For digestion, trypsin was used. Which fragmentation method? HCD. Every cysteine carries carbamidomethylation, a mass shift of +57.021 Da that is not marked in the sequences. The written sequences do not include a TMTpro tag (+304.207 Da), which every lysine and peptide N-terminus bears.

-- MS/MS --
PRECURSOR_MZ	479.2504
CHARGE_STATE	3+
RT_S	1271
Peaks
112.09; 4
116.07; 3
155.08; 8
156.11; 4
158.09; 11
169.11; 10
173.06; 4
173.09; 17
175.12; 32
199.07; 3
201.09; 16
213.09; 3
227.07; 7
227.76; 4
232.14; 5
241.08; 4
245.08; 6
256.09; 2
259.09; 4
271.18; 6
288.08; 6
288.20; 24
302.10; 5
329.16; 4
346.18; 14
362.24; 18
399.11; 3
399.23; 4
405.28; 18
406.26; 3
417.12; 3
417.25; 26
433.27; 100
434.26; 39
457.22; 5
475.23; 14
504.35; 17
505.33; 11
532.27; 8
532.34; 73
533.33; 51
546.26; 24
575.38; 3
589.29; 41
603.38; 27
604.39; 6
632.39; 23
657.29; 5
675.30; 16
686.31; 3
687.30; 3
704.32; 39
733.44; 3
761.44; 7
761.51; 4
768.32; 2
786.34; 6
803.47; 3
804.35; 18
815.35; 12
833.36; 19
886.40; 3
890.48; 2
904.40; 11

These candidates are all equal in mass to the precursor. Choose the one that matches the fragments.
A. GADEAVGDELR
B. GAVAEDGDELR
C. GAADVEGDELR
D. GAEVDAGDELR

B - GAVAEDGDELR.

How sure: confident, 99%
Fragment matches: immonium R-NH3 at 112.09, y1-NH3 at 158.09, internal-DG at 173.06, internal-AE-CO at 173.09, y1 at 175.12, internal-AE at 201.09, internal-ED-H2O at 227.07, internal-ED at 245.08, y2-NH3 at 271.18, internal-DGD at 288.08, y2 at 288.20, internal-EDG at 302.10, b1 at 362.24, y3-H2O at 399.23, a2 at 405.28, internal-EDGD at 417.12, y3 at 417.25, b2 at 433.27, a3 at 504.35, y4 at 532.27, b3 at 532.34, a4 at 575.38, y5 at 589.29, b4 at 603.38, y6-H2O at 686.31, y6-NH3 at 687.30, y6 at 704.32, y7-H2O at 815.35, y7 at 833.36, y8-H2O at 886.40, y8 at 904.40